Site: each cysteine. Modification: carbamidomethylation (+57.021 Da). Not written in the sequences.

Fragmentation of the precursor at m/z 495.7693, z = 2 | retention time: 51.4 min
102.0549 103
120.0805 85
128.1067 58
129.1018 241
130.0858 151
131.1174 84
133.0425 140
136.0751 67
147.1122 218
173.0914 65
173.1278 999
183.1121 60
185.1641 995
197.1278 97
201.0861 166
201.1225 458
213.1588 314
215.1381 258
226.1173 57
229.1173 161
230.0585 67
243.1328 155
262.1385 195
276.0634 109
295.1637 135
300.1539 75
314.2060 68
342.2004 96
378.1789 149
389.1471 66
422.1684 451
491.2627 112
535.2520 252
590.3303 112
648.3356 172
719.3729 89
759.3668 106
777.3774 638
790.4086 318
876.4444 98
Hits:
1. SLAEVICAK	98%
Mods: only the fixed ones
Elemental formula: C42H75N11O14S
Intensity explained: 39%
Bond coverage: 6 of 8
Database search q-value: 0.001
Species: Brugia malayi
Observed mass: 989.524 Da
Order taken from the database: S1-L2, C7-A8
Peak assignments:
- 102.0549: imm(E)
- 129.1018: y1-H2O
- 130.0858: y1-NH3
- 133.0425: imm(C(cam))
- 147.1122: y1
- 173.1278: a2
- 183.1121: b2-H2O
- 201.1225: b2
- 300.1539: AEV internal
- 378.1789: y3
- 491.2627: y4
- 590.3303: y5
- 719.3729: y6
- 790.4086: y7
Another precursor seems to contribute: LVEIICDK (2+, m/z 495.27): b2 213.1588, y2 262.1385, b3 342.2004, y3 422.1684, y4 535.2520, y5 648.3356, y6 777.3774, y7 876.4444

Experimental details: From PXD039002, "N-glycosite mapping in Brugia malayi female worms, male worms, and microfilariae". Biological source: Brugia malayi. The protease used was trypsin. Spectra were recorded on Q Exactive using HCD fragmentation.